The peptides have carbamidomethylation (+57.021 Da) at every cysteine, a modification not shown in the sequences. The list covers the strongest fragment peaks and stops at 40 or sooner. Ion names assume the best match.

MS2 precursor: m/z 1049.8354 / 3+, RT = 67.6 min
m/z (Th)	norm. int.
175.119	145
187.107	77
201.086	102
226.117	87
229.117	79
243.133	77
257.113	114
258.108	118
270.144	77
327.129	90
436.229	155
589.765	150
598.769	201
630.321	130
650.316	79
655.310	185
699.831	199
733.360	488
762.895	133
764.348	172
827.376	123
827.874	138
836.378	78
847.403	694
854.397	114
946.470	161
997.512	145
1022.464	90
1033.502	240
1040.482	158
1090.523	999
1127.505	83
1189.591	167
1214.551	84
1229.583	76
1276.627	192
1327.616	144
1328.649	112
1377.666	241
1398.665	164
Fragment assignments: [(175.119, "y1 +R"), (436.229, "y3 +NF"), (733.360, "y6 +PAE"), (847.403, "y7 +N"), (946.470, "y8 +V"), (1033.502, "y9 +S"), (1090.523, "y10 +G"), (1189.591, "y11 +V"), (1276.627, "y12 +S"), (1377.666, "y13 +T"), (257.113, "b2 +(+26.02)-TE"), (1040.482, "b10"), (1127.505, "b11 +S"), (1214.551, "b12 +S"), (1327.616, "b13 +L"), (1398.665, "b14 +A"), (699.831, "b14++"), (764.348, "b15++ +E"), (836.378, "b17++ +GS"), (1022.464, "b10-H2O"), (598.769, "b12-H2O++"), (655.310, "b13-H2O++"), (827.376, "b17-H2O++"), (827.874, "b17-NH3++"), (229.117, "a2"), (187.107, "internal SV"), (201.086, "internal AE"), (258.108, "internal EQ")]
Matches: {"(+26.02)-TEQGGAHFSVSSLAEGSVTSVGSVNPAENFR": "50%"}

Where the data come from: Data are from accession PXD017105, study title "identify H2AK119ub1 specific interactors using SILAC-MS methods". In terms of species, the sample is from Homo sapiens. SILAC-labelled 293T nuclear extract; pull-down with biotinylated H2A or H2AK119ub1 mononucleosomes on streptavidin beads; light and heavy eluates combined, in-gel digested; nano-LC-MS/MS on Easy nLC 1000 with Q Exactive. Conditions of this sample: strain: HEK293T; material: nuclear extract pull-down; extract: mononucleosome pull-down, in-gel digest; bait: H2AK119ub1 mononucleosome and unmodified H2A mononucleosome mixed. The peptides come from proteins digested with trypsin. The peptide ions were fragmented by HCD; the mass spectrometer was Q Exactive.